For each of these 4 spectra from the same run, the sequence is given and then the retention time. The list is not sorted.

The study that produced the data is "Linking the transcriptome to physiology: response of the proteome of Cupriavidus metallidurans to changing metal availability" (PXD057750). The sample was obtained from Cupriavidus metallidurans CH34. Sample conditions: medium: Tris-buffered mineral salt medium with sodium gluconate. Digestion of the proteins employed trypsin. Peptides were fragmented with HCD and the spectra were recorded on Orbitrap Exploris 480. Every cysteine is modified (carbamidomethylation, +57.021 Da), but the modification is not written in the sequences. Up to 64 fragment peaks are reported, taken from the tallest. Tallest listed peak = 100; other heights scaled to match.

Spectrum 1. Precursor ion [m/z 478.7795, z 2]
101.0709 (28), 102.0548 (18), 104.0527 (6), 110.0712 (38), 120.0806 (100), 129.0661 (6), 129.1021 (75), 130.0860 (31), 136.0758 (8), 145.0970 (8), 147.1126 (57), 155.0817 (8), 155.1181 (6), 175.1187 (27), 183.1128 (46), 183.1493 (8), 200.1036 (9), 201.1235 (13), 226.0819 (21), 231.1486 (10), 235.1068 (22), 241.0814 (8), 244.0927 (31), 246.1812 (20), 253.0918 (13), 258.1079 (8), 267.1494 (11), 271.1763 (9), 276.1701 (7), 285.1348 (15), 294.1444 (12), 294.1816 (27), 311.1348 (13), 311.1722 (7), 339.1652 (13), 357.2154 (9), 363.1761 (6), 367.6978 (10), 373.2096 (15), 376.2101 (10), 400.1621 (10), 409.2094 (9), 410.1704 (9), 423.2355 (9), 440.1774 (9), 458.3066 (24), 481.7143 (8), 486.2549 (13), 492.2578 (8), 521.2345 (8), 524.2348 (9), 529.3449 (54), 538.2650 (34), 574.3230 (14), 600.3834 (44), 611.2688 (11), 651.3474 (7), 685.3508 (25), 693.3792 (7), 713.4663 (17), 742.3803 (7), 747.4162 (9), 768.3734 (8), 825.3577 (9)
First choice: ENLAAGILR
Reliability: 99%
Also possible: none
Identified fragments: 102.0548 (a1+), 175.1187 (y1+), 200.1036 (internal-AAG), 226.0819 (b2-H2O+), 244.0927 (b2+), 271.1763 (y2-NH3+), 339.1652 (b3-H2O+), 458.3066 (y4+), 529.3449 (y5+), 538.2650 (b6-H2O+), 600.3834 (y6+), 651.3474 (b7-H2O+), 713.4663 (y7+)
Elution time: 67.3 minutes

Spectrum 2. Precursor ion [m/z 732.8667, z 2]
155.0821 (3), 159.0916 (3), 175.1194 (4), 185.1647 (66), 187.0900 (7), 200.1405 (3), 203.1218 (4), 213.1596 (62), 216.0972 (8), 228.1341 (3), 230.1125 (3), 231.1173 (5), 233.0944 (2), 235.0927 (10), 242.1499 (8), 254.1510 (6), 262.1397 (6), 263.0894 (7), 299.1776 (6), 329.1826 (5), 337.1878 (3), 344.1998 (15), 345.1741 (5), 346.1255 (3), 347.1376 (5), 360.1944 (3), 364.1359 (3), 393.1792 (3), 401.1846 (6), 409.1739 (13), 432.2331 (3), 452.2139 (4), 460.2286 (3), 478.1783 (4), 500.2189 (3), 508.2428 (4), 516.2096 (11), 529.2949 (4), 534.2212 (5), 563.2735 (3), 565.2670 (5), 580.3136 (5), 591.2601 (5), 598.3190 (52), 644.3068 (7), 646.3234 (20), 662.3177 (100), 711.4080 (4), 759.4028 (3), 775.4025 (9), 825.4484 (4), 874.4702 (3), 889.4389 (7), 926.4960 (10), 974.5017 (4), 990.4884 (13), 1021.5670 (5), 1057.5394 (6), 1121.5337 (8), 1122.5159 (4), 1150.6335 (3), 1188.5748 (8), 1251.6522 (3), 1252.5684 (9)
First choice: LVMMTNIPGVM[Oxidation]DK
Reliability: 99%
Also possible: none
Identified fragments: 155.0821 (internal-PG), 185.1647 (a2+), 200.1405 (internal-NI-CO), 203.1218 (internal-VM-CO), 213.1596 (b2+), 216.0972 (internal-TN), 228.1341 (internal-NI), 231.1173 (internal-VM), 233.0944 (internal-MT), 235.0927 (internal-MM-CO), 254.1510 (internal-PGV), 262.1397 (y2+), 263.0894 (internal-MM), 329.1826 (internal-TNI), 344.1998 (b3+), 345.1741 (y3-CH4SO+), 346.1255 (internal-MMT-H2O), 347.1376 (internal-MTN), 364.1359 (internal-MMT), 401.1846 (internal-PGVM[Oxidation]), 409.1739 (y3+), 478.1783 (internal-MMTN), 508.2428 (y4+), 516.2096 (internal-PGVM[Oxidation]D), 565.2670 (y5+), 598.3190 (y6-CH4SO+), 644.3068 (y6-H2O+), 662.3177 (y6+), 711.4080 (y7-CH4SO+), 775.4025 (y7+), 825.4484 (y8-CH4SO+), 889.4389 (y8+), 926.4960 (y9-CH4SO+), 990.4884 (y9+), 1057.5394 (y10-CH4SO+), 1121.5337 (y10+), 1188.5748 (y11-CH4SO+), 1252.5684 (y11+)
Elution time: 90.9 minutes

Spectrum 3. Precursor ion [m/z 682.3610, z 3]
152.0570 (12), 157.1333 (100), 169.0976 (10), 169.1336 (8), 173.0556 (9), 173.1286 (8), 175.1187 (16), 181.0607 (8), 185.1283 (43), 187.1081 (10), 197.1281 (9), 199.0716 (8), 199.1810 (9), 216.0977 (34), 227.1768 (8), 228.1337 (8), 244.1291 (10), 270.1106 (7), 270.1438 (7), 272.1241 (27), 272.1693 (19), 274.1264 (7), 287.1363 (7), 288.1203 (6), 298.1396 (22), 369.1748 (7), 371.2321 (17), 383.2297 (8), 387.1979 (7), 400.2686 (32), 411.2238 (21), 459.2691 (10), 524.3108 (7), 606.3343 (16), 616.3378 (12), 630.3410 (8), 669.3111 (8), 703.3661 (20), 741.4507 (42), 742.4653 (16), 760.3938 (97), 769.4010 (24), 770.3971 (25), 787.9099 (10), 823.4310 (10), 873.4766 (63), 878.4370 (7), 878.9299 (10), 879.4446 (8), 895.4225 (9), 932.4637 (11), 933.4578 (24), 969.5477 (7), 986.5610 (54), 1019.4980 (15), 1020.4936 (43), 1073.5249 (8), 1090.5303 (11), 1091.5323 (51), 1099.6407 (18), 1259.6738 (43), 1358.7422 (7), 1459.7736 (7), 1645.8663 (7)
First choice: ALSQADTVCILIGSTDKPR
Reliability: 99%
Also possible: none
Identified fragments: 157.1333 (a2+), 175.1187 (y1+), 185.1283 (b2+), 199.1810 (internal-IL-CO), 216.0977 (internal-SQ), 227.1768 (internal-IL), 244.1291 (internal-DK), 272.1693 (y2+), 287.1363 (internal-SQA), 288.1203 (internal-ADT), 400.2686 (y3+), 616.3378 (y5+), 630.3410 (y11++), 669.3111 (b7-H2O+), 703.3661 (y6+), 760.3938 (y7+), 787.9099 (y14++), 823.4310 (y15++), 873.4766 (y8+), 878.9299 (b17-NH3++), 986.5610 (y9+), 1099.6407 (y10+), 1259.6738 (y11+), 1358.7422 (y12+), 1459.7736 (y13+), 1645.8663 (y15+)
Another precursor seems to contribute: DGVASYYFGLNR, 2+, precursor 681.33. Ions: 173.0556 (b2+), 272.1241 (b3+), 459.2691 (y4+), 606.3343 (y5+), 769.4010 (y6+), 932.4637 (y7+), 1019.4980 (y8+), 1090.5303 (y9+)
Elution time: 90.9 minutes

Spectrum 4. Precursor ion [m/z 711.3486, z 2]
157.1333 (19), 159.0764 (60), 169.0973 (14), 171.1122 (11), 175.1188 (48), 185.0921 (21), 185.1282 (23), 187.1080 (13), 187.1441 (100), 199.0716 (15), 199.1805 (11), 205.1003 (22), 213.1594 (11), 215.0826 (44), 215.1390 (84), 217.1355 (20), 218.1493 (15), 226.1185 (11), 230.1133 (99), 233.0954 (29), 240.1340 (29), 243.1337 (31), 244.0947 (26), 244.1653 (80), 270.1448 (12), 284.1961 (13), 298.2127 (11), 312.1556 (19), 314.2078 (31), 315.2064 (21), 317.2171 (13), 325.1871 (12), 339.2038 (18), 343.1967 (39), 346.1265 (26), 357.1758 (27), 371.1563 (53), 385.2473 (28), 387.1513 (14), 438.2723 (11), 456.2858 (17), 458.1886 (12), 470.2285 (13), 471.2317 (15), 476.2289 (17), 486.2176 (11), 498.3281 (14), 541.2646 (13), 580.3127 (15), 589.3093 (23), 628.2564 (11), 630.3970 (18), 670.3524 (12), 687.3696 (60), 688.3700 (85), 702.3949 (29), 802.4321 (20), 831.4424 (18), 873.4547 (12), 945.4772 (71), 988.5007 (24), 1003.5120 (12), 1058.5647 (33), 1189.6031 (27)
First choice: MTMINEIIWDR
Reliability: 99%
Also possible: none
Identified fragments: 175.1188 (y1+), 205.1003 (a2+), 215.0826 (b2-H2O+), 233.0954 (b2+), 346.1265 (b3-H2O+), 357.1758 (internal-INE), 476.2289 (y3+), 589.3093 (y4+), 702.3949 (y5+), 831.4424 (y6+), 945.4772 (y7+), 1058.5647 (y8+), 1189.6031 (y9+)
Elution time: 116.7 minutes